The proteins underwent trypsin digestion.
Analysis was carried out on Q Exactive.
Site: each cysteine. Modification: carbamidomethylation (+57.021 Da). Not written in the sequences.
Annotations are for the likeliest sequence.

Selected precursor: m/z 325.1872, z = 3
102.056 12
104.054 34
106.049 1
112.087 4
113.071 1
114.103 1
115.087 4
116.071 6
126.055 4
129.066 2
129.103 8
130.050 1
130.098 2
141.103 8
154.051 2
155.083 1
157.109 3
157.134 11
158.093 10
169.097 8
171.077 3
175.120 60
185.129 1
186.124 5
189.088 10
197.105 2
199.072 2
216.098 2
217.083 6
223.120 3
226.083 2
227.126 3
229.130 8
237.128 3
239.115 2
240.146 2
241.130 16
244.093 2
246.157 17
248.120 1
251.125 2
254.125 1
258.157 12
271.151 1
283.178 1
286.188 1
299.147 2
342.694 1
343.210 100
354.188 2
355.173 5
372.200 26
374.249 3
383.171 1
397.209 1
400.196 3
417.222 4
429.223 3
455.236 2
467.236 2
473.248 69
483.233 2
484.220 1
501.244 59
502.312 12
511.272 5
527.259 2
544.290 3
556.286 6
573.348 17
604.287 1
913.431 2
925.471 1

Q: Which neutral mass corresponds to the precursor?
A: Mass (neutral) 972.540 Da, computed as (m/z − 1.00728) × 3.

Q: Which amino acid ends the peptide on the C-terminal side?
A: R = arginine.

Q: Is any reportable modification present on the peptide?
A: No, nothing to report.

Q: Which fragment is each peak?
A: 102.06: imm. E, 112.09: imm. R-NH3, 157.11: y1-H2O, 157.13: a2, 158.09: y1-NH3, 175.12: y1, 185.13: b2, 286.19: y2-NH3, 342.69: y7-H2O 2+, 374.25: y3, 502.31: y5, 573.35: y6

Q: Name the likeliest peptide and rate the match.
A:
1) ALSEAGAAKR (prob. 98%)

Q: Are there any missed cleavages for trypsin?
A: 1 missed: after K9.

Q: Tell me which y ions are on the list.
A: y1, y3, y5 and y6.

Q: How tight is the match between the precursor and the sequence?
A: The calculated m/z is 325.1857, so the error is +4.6 ppm.